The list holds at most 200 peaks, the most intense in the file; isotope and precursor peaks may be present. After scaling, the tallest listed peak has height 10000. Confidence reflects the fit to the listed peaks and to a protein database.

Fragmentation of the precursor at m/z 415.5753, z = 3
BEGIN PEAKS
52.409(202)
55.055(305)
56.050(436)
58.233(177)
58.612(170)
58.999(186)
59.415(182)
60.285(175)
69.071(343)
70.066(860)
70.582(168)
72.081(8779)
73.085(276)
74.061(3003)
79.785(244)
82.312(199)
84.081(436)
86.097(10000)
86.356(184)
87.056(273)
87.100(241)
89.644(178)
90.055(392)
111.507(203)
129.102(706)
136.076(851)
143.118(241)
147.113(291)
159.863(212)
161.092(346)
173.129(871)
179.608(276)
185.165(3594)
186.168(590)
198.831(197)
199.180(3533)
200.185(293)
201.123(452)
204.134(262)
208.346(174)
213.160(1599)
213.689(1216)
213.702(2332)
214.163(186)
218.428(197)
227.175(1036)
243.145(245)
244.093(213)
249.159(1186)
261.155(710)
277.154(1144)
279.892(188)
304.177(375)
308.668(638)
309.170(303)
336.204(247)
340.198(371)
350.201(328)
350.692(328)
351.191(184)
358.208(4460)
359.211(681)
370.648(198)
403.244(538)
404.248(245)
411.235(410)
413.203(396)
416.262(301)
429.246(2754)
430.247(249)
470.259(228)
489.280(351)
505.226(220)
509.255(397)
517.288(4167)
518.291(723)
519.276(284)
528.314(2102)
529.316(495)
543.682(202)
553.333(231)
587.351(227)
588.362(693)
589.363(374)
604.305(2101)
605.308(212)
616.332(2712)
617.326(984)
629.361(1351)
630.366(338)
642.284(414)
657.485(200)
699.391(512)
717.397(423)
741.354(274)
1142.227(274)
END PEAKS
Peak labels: [(70.066, "imm(P)"), (72.081, "imm(V)"), (73.085, "imm(V) isotope"), (74.061, "y1(2+)"), (84.081, "imm(K-NH3)"), (87.056, "imm(N)"), (129.102, "y1-H2O"), (147.113, "y1"), (173.129, "internal-VT-CO"), (179.608, "y4(2+)"), (201.123, "internal-VT"), (204.134, "y2"), (243.145, "y3-H2O"), (261.155, "y3"), (304.177, "b2"), (340.198, "y4-H2O"), (350.201, "b6-H2O(2+)"), (350.692, "b6-NH3(2+)"), (351.191, "b6-NH3(2+) isotope"), (358.208, "y4"), (359.211, "y4 isotope"), (403.244, "b3"), (404.248, "b3 isotope"), (429.246, "y5"), (430.247, "y5 isotope"), (517.288, "b4"), (518.291, "b4 isotope"), (528.314, "y6"), (529.316, "y6 isotope"), (629.361, "y7"), (630.366, "y7 isotope"), (699.391, "b6-H2O"), (717.397, "b6")]
Peptide matches:
- RFVNVTVAPGGK 99%
Modifications: none; Molecular formula: C56H93N17O15; Calculated mass: 1243.7037 Da; Backbone bonds with an ion: 10 of 11; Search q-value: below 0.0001; Protein: 40S ribosomal protein S30 (CNAG_00819, J9VMQ3); Residues the ladder does not order: R1-F2

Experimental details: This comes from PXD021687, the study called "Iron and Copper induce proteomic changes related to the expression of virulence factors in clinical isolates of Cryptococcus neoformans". Origin (species): Cryptococcus neoformans VNI. Sample details: strain: clinical isolate 2807 (VNI); material: cytoplasmic protein extract of yeast cells; medium: minimal medium. Cleavage enzyme: trypsin. Acquisition was done on Q Exactive HF.